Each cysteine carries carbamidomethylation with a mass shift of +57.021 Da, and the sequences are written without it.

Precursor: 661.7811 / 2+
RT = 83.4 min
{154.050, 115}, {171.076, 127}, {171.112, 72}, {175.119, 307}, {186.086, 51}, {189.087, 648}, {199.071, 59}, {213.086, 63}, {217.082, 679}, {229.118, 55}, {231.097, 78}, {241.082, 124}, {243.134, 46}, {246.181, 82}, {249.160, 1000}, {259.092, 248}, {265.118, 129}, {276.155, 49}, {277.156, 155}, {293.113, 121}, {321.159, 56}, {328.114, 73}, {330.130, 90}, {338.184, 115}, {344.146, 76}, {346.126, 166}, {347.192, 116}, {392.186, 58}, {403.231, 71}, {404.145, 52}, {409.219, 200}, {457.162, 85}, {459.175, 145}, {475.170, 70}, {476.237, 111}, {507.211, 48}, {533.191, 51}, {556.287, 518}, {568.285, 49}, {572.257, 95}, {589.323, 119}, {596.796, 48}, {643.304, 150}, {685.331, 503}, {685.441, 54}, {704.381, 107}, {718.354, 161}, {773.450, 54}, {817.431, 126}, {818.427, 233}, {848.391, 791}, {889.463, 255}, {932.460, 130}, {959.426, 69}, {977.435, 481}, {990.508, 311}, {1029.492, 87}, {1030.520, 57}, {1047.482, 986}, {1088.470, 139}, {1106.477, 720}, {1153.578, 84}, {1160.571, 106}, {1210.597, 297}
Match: SEEEYEFAYR, 99%
Modified residues: none | Formula: C59H79N13O22 | Mass error: +1.0 ppm | Matched intensity: 51% | Observed mass: 1321.548 Da | Peptide ends: one end was not made by the enzyme
Ions assigned:
{154.050, 115} = ?, {171.076, 127} = ?, {171.112, 72} = ?, {175.119, 307} = y1, {186.086, 51} = ?, {189.087, 648} = a2, {199.071, 59} = b2-H2O, {213.086, 63} = ?, {217.082, 679} = b2, {229.118, 55} = ?, {231.097, 78} = EE-CO internal, {241.082, 124} = EE-H2O internal, {243.134, 46} = ?, {246.181, 82} = ?, {249.160, 1000} = ?, {259.092, 248} = EE internal, {265.118, 129} = EY-CO internal, {276.155, 49} = ?, {277.156, 155} = ?, {293.113, 121} = EY internal, {321.159, 56} = y2-NH3, {328.114, 73} = b3-H2O, {330.130, 90} = ?, {338.184, 115} = y2, {344.146, 76} = ?, {346.126, 166} = b3, {347.192, 116} = ?, {392.186, 58} = ?, {403.231, 71} = ?, {404.145, 52} = ?, {409.219, 200} = y3, {457.162, 85} = b4-H2O, {459.175, 145} = ?, {475.170, 70} = b4, {476.237, 111} = ?, {507.211, 48} = ?, {533.191, 51} = ?, {556.287, 518} = y4, {568.285, 49} = ?, {572.257, 95} = ?, {589.323, 119} = ?, {596.796, 48} = ?, {643.304, 150} = ?, {685.331, 503} = y5, {685.441, 54} = ?, {704.381, 107} = ?, {718.354, 161} = ?, {773.450, 54} = ?, {817.431, 126} = ?, {818.427, 233} = ?, {848.391, 791} = y6, {889.463, 255} = ?, {932.460, 130} = ?, {959.426, 69} = y7-H2O, {977.435, 481} = y7, {990.508, 311} = ?, {1029.492, 87} = ?, {1030.520, 57} = ?, {1047.482, 986} = ?, {1088.470, 139} = y8-H2O, {1106.477, 720} = y8, {1153.578, 84} = ?, {1160.571, 106} = ?, {1210.597, 297} = ?

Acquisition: The sample derives from Aquifex aeolicus. Sample details: strain: VF5; material: cells; medium: SME mineral medium with thiosulfate under H2/CO2; time: late exponential phase; extract: total protein extract (5% SDS), S-Trap digestion. enzyme=trypsin. Instrument used: Q Exactive. Fragmentation used: HCD.